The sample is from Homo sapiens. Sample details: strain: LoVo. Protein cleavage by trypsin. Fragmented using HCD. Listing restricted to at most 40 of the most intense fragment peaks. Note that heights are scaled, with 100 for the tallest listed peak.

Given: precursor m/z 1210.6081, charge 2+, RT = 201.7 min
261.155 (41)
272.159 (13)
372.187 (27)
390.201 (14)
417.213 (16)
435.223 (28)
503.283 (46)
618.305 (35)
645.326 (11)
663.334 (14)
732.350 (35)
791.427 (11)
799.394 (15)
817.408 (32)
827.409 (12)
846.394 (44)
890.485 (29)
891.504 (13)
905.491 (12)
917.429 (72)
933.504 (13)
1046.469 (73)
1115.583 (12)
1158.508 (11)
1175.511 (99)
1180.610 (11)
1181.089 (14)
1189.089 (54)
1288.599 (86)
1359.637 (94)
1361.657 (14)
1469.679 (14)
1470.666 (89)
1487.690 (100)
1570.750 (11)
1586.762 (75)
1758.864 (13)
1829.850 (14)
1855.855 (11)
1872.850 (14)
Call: LASYLDK[Carbamyl]VQALEEANNDLENK
Estimated probability: 99%
Formula: C103H166N28O39
Calculated mass: 2419.1867 Da
Mass error: +6.2 ppm
Explained intensity: 81%
Bonds covered: 16 of 20
Measured neutral mass: 2419.202 Da
Labelled peaks: 261.155 is y2, 272.159 is b3, 372.187 is y3-18, 390.201 is y3, 417.213 is b4-18, 435.223 is b4, 503.283 is y4, 618.305 is y5, 645.326 is b6-18, 663.334 is b6, 732.350 is y6, 817.408 is b7-17, 846.394 is y7, 917.429 is y8, 933.504 is b8, 1046.469 is y9, 1175.511 is y10, 1288.599 is y11, 1359.637 is y12, 1469.679 is y13-18, 1470.666 is y13-17, 1487.690 is y13, 1586.762 is y14, 1855.855 is y16-17